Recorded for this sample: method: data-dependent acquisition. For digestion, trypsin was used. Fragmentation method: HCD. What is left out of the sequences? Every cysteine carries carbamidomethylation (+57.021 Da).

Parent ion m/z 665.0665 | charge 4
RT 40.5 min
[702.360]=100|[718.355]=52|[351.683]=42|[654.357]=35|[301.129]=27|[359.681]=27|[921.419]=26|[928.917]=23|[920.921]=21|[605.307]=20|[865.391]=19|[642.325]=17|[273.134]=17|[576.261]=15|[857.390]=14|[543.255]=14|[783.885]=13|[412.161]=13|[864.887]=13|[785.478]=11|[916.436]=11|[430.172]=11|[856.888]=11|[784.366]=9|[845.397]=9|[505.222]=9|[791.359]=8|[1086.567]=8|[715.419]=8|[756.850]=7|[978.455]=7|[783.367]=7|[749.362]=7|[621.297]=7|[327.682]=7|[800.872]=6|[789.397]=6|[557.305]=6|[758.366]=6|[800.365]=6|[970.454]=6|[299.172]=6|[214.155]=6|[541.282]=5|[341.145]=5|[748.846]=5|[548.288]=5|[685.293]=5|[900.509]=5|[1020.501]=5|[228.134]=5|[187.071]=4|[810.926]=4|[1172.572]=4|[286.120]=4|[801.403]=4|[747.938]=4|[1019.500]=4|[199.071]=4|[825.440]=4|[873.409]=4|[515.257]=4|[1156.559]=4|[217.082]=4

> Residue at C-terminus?
It is arginine (R).

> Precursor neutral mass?
2656.237 Da, from (m/z − 1.00728) × 4.

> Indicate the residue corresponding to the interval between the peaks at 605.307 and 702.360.
Here the gap is 97.053, a match for proline (P) with its residue mass of 97.053.

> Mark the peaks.
internal SE-18 = 199.071, internal SE = 217.082, internal QV = 228.134, a2 = 273.134, internal PGM = 286.120, b2 = 301.129, internal PDQ = 341.145, y6(2+) = 351.683, b3-18 = 412.161, b3 = 430.172, a4 = 515.257, b4 = 543.255, y4 = 548.288, y5 = 605.307, b5 = 642.325, y6 = 702.360, b12(2+) = 756.850, b6 = 789.397, b13-18(2+) = 791.359, b13(2+) = 800.365, b13(2+)+i = 800.872, b14(2+) = 864.887, b14(2+)+i = 865.391, b15(2+) = 928.917, b16(2+) = 978.455

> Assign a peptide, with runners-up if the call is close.
HYEIVFM[+15.9949]VHPDQSEQVPGMIER, good, 90%; else HYEIVFMVH[+15.9949]PDQSEQVPGMIER, speculative, 5%
These differ only in where the modification sits.